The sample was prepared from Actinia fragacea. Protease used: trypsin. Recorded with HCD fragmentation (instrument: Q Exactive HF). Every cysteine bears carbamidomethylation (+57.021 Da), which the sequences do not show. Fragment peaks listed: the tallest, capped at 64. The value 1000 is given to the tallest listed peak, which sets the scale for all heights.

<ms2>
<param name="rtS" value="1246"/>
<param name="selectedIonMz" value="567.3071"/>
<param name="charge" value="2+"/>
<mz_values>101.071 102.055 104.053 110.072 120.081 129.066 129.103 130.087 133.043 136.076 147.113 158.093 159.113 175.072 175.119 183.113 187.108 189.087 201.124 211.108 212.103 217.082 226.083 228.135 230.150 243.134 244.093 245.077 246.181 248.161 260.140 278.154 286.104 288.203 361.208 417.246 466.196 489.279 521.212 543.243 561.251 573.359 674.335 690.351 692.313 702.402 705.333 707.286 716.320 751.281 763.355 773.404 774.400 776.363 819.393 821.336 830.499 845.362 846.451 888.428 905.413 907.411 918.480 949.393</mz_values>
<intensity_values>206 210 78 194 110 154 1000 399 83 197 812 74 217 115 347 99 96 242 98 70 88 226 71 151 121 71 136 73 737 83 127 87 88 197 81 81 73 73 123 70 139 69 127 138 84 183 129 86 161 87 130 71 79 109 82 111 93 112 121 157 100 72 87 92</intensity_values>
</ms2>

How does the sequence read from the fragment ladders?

The 2+ precursor ion, m/z 567.3071, has neutral mass 1132.600 Da.

y series read C-terminus first; origin at water plus a proton (19.018):
y1 147.113: +128.095 = K
y2 246.181: +99.068 = V
y3 361.208: +115.027 = D
y5 573.359: +212.151 = a gap (could be L/I + V, in either order)
y6 702.402: +129.043 = tentatively E
y7 830.499: +128.097 = K
What is left from the last y ion to MH+: 303.11 = an unread stretch

Stepping through the b ions from the N-terminus, beginning from a proton (1.007):
b ion 561.251: +560.244 = an unread stretch
b ion 674.335: +113.084 = L/I
b ion 773.404: +99.069 = V
b ion 888.428: +115.024 = D
The gap from the last b ion to the whole peptide (MH+, less water) is 227.17, which corresponds to a gap (could be K + V, in either order)

Putting the steps together: [303.11 Da]K[129.043 Da]LVDVK. This is not a full sequence. Mass does not tell L from I, so L stands for either.

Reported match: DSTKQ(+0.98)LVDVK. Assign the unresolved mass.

303.11 = DST (calculated 303.107)
129.043 = Q(+0.98) (calculated 129.043)
Whole peptide: calculated 1132.598 Da, measured 1132.600.

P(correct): 99%
Peaks accounted for: 147.113 is y1 | 246.181 is y2 | 361.208 is y3 | 573.359 is y5 | 702.402 is y6 | 830.499 is y7 | 561.251 is b5 | 674.335 is b6 | 773.404 is b7 | 888.428 is b8 | 129.103 is y1-18 | 130.087 is y1-17 | 286.104 is b3-18 | 543.243 is b5-18 | 175.072 is a2